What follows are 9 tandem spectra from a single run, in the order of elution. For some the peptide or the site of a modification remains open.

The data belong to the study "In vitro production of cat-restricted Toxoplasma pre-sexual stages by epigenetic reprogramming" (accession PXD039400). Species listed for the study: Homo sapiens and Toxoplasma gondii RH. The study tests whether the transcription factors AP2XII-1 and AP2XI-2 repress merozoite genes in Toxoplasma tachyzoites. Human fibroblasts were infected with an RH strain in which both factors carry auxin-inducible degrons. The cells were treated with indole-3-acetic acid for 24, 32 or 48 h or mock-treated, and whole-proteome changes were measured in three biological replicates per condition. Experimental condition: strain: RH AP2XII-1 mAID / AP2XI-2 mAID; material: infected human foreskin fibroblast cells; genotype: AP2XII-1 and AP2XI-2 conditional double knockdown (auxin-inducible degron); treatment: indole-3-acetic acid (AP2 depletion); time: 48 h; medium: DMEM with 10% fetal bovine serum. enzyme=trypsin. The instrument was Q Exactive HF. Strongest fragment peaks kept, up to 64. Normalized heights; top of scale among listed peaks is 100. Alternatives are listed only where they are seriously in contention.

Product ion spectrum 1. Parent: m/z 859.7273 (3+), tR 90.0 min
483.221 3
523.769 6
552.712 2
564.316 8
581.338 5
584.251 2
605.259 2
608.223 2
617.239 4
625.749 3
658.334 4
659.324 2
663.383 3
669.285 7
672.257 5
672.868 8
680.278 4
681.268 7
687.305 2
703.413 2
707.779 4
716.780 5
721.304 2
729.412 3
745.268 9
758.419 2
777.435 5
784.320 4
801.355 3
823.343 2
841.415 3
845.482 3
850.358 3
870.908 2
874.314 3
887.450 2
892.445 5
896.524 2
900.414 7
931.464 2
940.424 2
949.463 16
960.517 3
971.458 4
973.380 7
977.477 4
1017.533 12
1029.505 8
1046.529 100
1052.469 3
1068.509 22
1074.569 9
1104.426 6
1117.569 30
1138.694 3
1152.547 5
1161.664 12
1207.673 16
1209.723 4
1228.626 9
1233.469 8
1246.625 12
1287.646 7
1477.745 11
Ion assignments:
- 483.221: internal PGDNV
- 523.769: y10++
- 552.712: b9++
- 564.316: y5+
- 584.251: b5+
- 608.223: b10-H2O++
- 617.239: b10++
- 663.383: y6+
- 672.257: b11-H2O++
- 681.268: b11++
- 707.779: b12-H2O++
- 716.780: b12++
- 721.304: b6+
- 777.435: y7+
- 874.314: b7+
- 892.445: y8+
- 931.464: y9-H2O+
- 949.463: y9+
- 973.380: b8+
- 1029.505: y10-NH3+
- 1046.529: y10+
- 1104.426: b9+
- 1233.469: b10+
Peptide candidates:
* SVEMHHEVMEQAVPGDNVGFNVK with an aluminium ion in place of three protons (+23.958 Da); the site is not settled: 0.90
Species: Toxoplasma gondii

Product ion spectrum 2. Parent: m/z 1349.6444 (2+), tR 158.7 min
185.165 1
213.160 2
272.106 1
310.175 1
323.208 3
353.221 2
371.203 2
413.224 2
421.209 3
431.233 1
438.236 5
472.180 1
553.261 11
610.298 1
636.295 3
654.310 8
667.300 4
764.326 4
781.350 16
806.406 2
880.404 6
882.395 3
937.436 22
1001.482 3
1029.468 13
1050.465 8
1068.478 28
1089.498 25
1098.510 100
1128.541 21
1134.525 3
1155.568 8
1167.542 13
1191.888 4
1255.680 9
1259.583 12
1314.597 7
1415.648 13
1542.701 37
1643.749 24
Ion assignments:
- 185.165: a2+
- 213.160: b2+
- 310.175: y2+
- 323.208: internal PPK
- 413.224: b4-H2O+
- 421.209: y3-NH3+
- 431.233: b4+
- 438.236: y3+
- 472.180: internal NNDQ
- 553.261: y4+
- 654.310: internal PPKDDT
- 667.300: y5+
- 764.326: y6-NH3+
- 781.350: y6+
- 806.406: b15-H2O++
- 880.404: y7+
- 937.436: y8+
- 1050.465: y9-H2O+
- 1068.478: y9+
- 1089.498: y19-H2O++
- 1098.510: y19++
- 1155.568: b11+
- 1167.542: y10+
- 1314.597: y11+
- 1542.701: y13+
- 1643.749: y14+
Peptide candidates:
* VIMSAPPKDDTPMFVMGVNNDQYK selected as M+1: 0.99
Calculated mass: 2696.2648 Da

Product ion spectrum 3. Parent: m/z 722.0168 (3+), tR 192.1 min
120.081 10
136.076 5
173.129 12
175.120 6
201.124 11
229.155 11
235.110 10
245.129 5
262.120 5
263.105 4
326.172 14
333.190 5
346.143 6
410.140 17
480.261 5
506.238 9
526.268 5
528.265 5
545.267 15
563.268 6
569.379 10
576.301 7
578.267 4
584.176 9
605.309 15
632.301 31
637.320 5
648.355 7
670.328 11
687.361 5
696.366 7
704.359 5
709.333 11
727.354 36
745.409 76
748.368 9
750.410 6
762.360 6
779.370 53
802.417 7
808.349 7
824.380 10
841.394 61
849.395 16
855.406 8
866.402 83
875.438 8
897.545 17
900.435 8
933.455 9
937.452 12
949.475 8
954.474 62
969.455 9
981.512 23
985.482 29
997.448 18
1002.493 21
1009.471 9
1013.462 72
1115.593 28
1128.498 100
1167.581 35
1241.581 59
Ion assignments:
- 120.081: immonium F
- 235.110: a2+
- 263.105: b2+
- 346.143: b3-CH4SO+
- 410.140: b3+
- 506.238: internal PFFN
- 526.268: y5+
- 605.309: internal PFFNV
- 670.328: y7+
- 709.333: y8-H2O+
- 727.354: y8+
- 841.394: y9+
- 933.455: b8-CH4SO+
- 937.452: y10-NH3+
- 954.474: y10+
- 969.455: a8+
- 997.448: b8+
- 1009.471: b19++
- 1167.581: y12+
Peptide candidates:
* M(+31.99)VM(+15.99)PVPFFNVINGGSHAGNK: 0.40

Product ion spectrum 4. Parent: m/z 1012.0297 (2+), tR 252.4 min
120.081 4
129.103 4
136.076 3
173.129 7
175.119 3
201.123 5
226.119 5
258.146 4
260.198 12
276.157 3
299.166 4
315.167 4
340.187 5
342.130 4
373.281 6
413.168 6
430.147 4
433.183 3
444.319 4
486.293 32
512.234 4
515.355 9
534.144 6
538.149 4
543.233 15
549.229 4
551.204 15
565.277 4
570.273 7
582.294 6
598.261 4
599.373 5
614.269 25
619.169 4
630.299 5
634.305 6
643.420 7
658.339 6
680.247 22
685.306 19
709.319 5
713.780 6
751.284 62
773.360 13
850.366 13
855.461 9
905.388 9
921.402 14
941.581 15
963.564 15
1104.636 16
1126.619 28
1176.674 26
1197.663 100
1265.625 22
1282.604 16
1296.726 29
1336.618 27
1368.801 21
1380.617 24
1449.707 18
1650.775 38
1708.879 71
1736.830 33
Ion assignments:
- 129.103: y1-H2O+
- 136.076: immonium Y
- 173.129: a2+
- 201.123: b2+
- 260.198: y2+
- 315.167: b3+
- 373.281: y3+
- 444.319: y4+
- 515.355: y5+
- 549.229: b5+
- 643.420: y6+
- 941.581: y10+
- 1104.636: y11+
- 1650.775: b17+
- 1708.879: y17+
Peptide candidates:
* SINPDEAVAYGAAVQAAILK with a sodium ion in place of a proton (+21.982 Da) (unlocalised): 0.90
Species: Toxoplasma gondii

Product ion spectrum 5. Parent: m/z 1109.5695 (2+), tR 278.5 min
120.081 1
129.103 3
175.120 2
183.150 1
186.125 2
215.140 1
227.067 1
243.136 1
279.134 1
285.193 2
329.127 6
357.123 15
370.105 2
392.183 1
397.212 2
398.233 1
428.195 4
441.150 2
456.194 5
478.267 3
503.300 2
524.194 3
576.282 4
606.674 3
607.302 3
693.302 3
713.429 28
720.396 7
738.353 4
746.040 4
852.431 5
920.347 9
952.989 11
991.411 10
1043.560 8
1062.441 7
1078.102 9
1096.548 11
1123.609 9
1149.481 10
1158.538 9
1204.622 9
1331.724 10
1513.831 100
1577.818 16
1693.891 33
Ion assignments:
- 129.103: y1-H2O+
- 329.127: a3+
- 357.123: b3+
- 428.195: a4+
- 456.194: b4+
- 478.267: y4+
- 607.302: y5+
- 720.396: y6+
- 738.353: b7+
- 1096.548: y9+
- 1204.622: y11-CH4SO+
- 1513.831: y14-CH4SO+
- 1577.818: y14+
Peptide candidates:
* C(+57.02)N(-17.03)VVGKPVITATQM(+15.99)LESMIK: 0.40

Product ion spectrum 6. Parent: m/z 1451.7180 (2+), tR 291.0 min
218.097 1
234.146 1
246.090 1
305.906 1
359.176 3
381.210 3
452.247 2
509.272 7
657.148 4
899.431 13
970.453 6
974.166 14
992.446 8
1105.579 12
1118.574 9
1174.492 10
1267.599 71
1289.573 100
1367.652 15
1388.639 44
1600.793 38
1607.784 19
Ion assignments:
- 218.097: a2+
- 234.146: y2+
- 246.090: b2+
- 359.176: b3+
- 381.210: y3+
- 452.247: y4+
- 509.272: y5+
- 899.431: y9+
- 970.453: y10+
- 1174.492: y12-H2O+
- 1289.573: y13+
- 1388.639: y14+
- 1600.793: y16+
Peptide candidates:
* NMITGTSQADVALLVVPAEAGGFEGAFSK and a sodium ion in place of a proton (+21.982 Da), position not fixed by the fragments: 0.40

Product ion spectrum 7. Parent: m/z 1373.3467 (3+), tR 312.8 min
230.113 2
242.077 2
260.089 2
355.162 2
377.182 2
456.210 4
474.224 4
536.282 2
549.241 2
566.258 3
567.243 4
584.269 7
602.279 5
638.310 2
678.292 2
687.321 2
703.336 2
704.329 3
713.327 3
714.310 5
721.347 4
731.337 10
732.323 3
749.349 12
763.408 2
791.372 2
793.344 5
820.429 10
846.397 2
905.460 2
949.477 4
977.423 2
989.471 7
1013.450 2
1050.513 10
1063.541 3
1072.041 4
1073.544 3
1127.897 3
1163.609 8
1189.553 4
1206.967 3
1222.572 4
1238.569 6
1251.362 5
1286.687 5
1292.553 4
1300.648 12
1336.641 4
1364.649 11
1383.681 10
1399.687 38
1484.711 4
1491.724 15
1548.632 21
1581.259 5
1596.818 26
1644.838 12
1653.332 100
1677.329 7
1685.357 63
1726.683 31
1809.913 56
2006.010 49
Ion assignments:
- 230.113: internal TQ
- 242.077: b3-H2O+
- 260.089: b3+
- 355.162: b4-H2O+
- 377.182: internal TQF
- 456.210: b5-H2O+
- 474.224: b5+
- 536.282: y4+
- 584.269: b6-H2O+
- 602.279: b6+
- 731.337: b7-H2O+
- 732.323: b7-NH3+
- 749.349: b7+
- 763.408: y6+
- 820.429: y7+
- 846.397: b8+
- 905.460: y16++
- 949.477: y8+
- 1050.513: y9+
- 1063.541: y19-NH3++
- 1072.041: y19++
- 1163.609: y10+
- 1383.681: y12+
- 1399.687: y25++
- 1484.711: y13+
- 1653.332: y30-CH4SO++
- 1685.357: y30++
- 1809.913: y16+
- 2006.010: y18+
Peptide candidates:
* N(+0.98)GSITQFPILTM(+15.99)PNDDITHPVPDLTGYITEGQVFVDR: 0.85
Calculated mass: 4116.9990 Da; Error: +4.7 ppm; Species: Toxoplasma gondii

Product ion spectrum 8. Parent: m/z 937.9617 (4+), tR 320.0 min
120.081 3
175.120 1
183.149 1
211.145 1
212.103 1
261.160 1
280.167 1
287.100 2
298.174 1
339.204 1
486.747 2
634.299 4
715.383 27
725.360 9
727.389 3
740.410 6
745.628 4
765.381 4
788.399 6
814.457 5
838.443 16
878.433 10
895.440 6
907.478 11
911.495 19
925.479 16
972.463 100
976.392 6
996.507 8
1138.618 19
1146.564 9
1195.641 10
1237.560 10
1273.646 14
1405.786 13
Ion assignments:
- 120.081: immonium F
- 212.103: internal PN
- 261.160: internal FL
- 715.383: y6+
- 725.360: b6+
- 838.443: b7+
- 907.478: b8-H2O+
- 925.479: b8+
- 972.463: y8+
- 1273.646: y11+
Peptide candidates:
* HTEPFLLSMANAGPNTNGSQFFITTVPC(+57.02)PWLDGK selected as M+1: 0.45
* HTEPFLLSMANAGPNTN(+0.98)GSQFFITTVPC(+57.02)PWLDGK: 0.10
A deamidated peptide is hard to tell from a heavier isotope of the unmodified one.

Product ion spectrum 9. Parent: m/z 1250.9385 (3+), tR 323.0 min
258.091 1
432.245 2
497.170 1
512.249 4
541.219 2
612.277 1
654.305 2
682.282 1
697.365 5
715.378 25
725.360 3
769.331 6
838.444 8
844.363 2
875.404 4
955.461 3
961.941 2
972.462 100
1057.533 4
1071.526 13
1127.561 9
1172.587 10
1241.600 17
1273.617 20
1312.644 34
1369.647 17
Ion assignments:
- 258.091: internal PC(+57.02)
- 432.245: y4+
- 512.249: internal PWLD
- 541.219: internal PC(+57.02)PW
- 612.277: b5+
- 654.305: internal PC(+57.02)PWL
- 697.365: y6-H2O+
- 715.378: y6+
- 725.360: b6+
- 769.331: internal PC(+57.02)PWLD
- 838.444: b7+
- 875.404: y7+
- 961.941: b19-H2O++
- 972.462: y8+
- 1071.526: y9+
- 1127.561: b10+
- 1172.587: y10+
- 1241.600: b11+
- 1273.617: y11+
- 1312.644: b12+
- 1369.647: b13+
Peptide candidates:
* HTEPFLLSMANAGPNTN(+0.98)GSQFFITTVPC(+57.02)PWLDGK selected as M+2: 0.60
* HTEPFLLSMANAGPNTNGSQFFITTVPC(+57.02)PWLDGK selected as M+3: 0.15
* HTEPFLLSMANAGPN(+0.98)TNGSQFFITTVPC(+57.02)PWLDGK selected as M+2: 0.10
A deamidated peptide is hard to tell from a heavier isotope of the unmodified one.